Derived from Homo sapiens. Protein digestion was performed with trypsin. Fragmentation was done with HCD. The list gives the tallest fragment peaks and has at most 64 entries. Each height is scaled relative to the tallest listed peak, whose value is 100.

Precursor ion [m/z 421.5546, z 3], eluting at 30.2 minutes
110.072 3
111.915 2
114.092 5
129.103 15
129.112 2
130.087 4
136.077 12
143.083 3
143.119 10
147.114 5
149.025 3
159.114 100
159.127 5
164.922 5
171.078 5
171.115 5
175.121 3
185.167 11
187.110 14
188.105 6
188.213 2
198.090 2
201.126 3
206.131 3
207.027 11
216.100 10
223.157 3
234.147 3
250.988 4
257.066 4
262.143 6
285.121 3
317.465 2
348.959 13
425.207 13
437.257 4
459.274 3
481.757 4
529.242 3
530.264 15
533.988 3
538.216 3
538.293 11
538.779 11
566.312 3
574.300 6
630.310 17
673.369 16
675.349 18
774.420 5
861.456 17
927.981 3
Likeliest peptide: SVNTSVHIYDK
Chance of being right: 99%
Elemental formula: C55H87N15O19
Calculated monoisotopic mass: 1261.6303 Da
Explained intensity: 63%
Source protein: Vascular endothelial growth factor receptor 1 (FLT1, P17948)
Order not fixed by the main ion series: S1-V2
Fragment annotation:
110.072	immonium H
129.103	y1-H2O
130.087	y1-NH3
136.077	immonium Y
147.114	y1
159.114	a2
187.110	b2
188.105	NT-CO internal
198.090	NT-H2O internal
216.100	NT internal
262.143	y2
425.207	y3
437.257	SVHI internal
481.757	y8^2+
530.264	y9-NH3^2+
538.293	y4
538.779	y9^2+
675.349	y5
774.420	y6
861.456	y7